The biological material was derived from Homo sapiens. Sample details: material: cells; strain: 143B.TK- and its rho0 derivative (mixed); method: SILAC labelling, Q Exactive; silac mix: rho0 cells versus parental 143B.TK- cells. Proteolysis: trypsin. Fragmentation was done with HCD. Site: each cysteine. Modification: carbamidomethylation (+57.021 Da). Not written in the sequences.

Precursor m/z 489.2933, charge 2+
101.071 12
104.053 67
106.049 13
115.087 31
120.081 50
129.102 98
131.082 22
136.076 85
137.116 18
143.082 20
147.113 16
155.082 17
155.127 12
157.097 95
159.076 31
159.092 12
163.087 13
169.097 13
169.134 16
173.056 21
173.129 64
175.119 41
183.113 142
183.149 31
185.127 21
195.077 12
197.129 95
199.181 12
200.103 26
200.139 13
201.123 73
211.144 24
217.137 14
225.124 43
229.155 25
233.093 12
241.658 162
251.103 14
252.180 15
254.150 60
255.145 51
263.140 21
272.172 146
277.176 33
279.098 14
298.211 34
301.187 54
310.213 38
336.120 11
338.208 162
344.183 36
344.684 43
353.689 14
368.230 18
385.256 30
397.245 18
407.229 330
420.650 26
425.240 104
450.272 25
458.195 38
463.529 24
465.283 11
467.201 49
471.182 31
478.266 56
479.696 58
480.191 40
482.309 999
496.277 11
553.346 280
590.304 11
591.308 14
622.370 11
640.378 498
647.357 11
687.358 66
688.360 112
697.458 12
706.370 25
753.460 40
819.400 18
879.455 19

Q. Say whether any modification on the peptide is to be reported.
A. Yes: cyclisation to pyroglutamate on the N-terminus.

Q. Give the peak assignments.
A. Q immonium (101.071), internal-SA-CO (131.082), internal-SA (159.076), internal-AP (169.097), internal-LS-CO (173.129), y1 (175.119), internal-LS-H2O (183.113), internal-PL-CO (183.149), a2 (197.129), internal-LS (201.123), internal-PL (211.144), b2 (225.124), y4++ (241.658), y2-NH3 (255.145), y2 (272.172), y5++ (277.176), a3 (310.213), b3 (338.208), y3-NH3 (368.230), y3 (385.256), a4 (397.245), b4-H2O (407.229), b4 (425.240), y4-NH3 (465.283), b5-H2O (478.266), y4 (482.309), b5 (496.277), y5 (553.346), y6-H2O (622.370), y6 (640.378), y7 (753.460)

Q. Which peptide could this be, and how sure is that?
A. [Gln->pyro-Glu]-QILSAPLPR, probability 0.99

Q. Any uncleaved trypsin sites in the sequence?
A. Count: 0.

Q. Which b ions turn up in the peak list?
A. b2, b3, b4 and b5.

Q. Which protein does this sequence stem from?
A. Protein timeless homolog (TIMELESS, Q9UNS1), residues 648 to 656.